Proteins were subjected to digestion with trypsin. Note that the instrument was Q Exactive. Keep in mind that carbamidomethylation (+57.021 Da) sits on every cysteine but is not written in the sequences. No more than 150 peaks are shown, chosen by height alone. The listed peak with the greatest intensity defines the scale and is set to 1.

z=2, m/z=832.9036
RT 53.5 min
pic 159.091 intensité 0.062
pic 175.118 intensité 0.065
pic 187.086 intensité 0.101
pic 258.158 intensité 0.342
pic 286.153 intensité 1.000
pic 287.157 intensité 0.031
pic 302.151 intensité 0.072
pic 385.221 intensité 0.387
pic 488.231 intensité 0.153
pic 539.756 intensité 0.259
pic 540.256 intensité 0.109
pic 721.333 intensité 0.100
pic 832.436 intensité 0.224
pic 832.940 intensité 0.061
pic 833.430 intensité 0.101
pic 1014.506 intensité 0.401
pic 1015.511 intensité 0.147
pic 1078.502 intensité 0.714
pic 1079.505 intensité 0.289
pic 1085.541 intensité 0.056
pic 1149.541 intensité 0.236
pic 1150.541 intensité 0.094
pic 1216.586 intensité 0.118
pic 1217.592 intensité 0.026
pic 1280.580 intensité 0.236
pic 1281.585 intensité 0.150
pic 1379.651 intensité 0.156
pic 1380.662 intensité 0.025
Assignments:
m/z 721.333: y7
m/z 1078.502: y10
m/z 539.756: y10^2
m/z 1149.541: y11
m/z 1280.580: y12
m/z 1379.651: y13
m/z 286.153: b2
m/z 385.221: b3
m/z 1014.506: y10-64
m/z 1085.541: y11-64
m/z 1216.586: y12-64
m/z 258.158: a2
m/z 302.151: internal VMA
m/z 488.231: internal WVMA
m/z 159.091: immonium W
m/z 287.157: b2 M+1
m/z 540.256: y10^2 M+1
m/z 1015.511: y10-64 M+1
m/z 1079.505: y10 M+1
m/z 1150.541: y11 M+1
m/z 1217.592: y12-64 M+1
m/z 1281.585: y12 M+1
m/z 1380.662: y13 M+1
Candidate sequences:
1. VWVMAPM[Oxidation]ISTADEAK [very likely, 90%]
PTMs: oxidation on M7
Monoisotopic mass: 1663.7950 Da
Explained intensity: 90%
Bond coverage: 5 of 14
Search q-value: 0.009